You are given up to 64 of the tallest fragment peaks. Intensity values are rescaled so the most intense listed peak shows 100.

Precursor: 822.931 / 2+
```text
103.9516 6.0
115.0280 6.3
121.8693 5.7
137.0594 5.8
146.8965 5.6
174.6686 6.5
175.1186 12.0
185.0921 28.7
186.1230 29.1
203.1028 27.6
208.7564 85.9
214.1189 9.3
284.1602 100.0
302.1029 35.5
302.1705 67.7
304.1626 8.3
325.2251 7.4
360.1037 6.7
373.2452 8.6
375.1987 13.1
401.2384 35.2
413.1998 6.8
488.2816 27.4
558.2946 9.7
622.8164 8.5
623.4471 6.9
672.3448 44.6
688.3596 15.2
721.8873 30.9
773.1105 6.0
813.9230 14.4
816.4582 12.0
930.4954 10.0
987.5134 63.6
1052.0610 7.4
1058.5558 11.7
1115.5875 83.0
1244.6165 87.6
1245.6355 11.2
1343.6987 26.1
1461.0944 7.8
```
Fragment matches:
175.1186  y1 +R
304.1626  y2 +E
375.1987  y3 +A
488.2816  y4 +I
688.3596  y6 +AE
816.4582  y7 +K
930.4954  y8 +N
987.5134  y9 +G
1058.5558  y10 +A
1115.5875  y11 +G
558.2946  y11^2
1244.6165  y12 +E
622.8164  y12^2
1343.6987  y13 +V
672.3448  y13^2
721.8873  y14^2 +V
203.1028  b2 +TT
302.1705  b3 +V
401.2384  b4 +V
185.0921  b2-H2O
284.1602  b3-H2O
373.2452  a4
813.9230  prec-H2O^2
Call: TTVVEGAGNKAEIAER (99%)
PTMs: none | Chemical formula: C68H117N21O26 | Calculated monoisotopic mass: 1643.8479 Da | Share of listed intensity explained: 74% | Organism: Liquorilactobacillus hordei | Precursor neutral mass: 1643.847 Da | Residues whose order the peaks leave open: A11-E12

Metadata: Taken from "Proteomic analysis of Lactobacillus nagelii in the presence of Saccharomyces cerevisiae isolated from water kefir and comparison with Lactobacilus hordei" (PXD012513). The sample: organism: Liquorilactobacillus hordei; strain: TMW 1.1822; material: whole culture cells; treatment: none (single culture); time: 10 hour; medium: water kefir medium. Protease for the digest: trypsin. The spectra come from Q Exactive HF, and fragmentation was by HCD.